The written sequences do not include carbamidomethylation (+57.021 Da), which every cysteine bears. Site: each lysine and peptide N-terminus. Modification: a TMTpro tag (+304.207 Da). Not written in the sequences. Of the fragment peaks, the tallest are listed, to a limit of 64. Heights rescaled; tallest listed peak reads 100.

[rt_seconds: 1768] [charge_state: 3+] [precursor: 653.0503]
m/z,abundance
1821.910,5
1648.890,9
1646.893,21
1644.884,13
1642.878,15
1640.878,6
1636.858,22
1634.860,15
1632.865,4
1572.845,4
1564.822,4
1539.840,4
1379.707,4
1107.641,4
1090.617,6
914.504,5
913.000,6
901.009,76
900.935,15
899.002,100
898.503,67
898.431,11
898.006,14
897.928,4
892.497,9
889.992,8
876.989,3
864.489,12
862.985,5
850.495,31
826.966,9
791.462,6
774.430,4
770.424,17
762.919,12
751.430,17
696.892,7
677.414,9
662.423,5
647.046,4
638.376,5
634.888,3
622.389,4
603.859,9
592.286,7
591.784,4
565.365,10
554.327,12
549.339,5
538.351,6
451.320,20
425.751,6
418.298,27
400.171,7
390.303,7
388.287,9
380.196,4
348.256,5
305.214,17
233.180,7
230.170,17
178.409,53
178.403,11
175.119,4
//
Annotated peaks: 451.320 -> y1 +K | 538.351 -> y2 +S | 425.751 -> y5++ +PTN | 603.859 -> y8++ +VTR | 696.892 -> y10++ +GE | 1539.840 -> y11 +F | 770.424 -> y11++ | 418.298 -> b1 +L | 565.365 -> b2 +F | 622.389 -> b3 +G | 751.430 -> b4 +E | 850.495 -> b5 +V | 1107.641 -> b7 +TR | 554.327 -> b7++ | 1090.617 -> b7-NH3 | 390.303 -> a1 | 647.046 -> prec-H2O+++ | 305.214 -> whole tag
Best match: LFGEVTRPTNSK (near certain, 99%)
Molecular formula: C75[13C]14H147N19[15N]4O25
Protein match: Small ribosomal subunit protein mS33 (MRPS33, Q9Y291)
Residues: 18-29

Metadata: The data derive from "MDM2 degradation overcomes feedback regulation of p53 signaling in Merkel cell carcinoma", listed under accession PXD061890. Biological source: Homo sapiens. Digestion enzyme: trypsin. The spectra come from Orbitrap Fusion Lumos, and fragmentation was by HCD.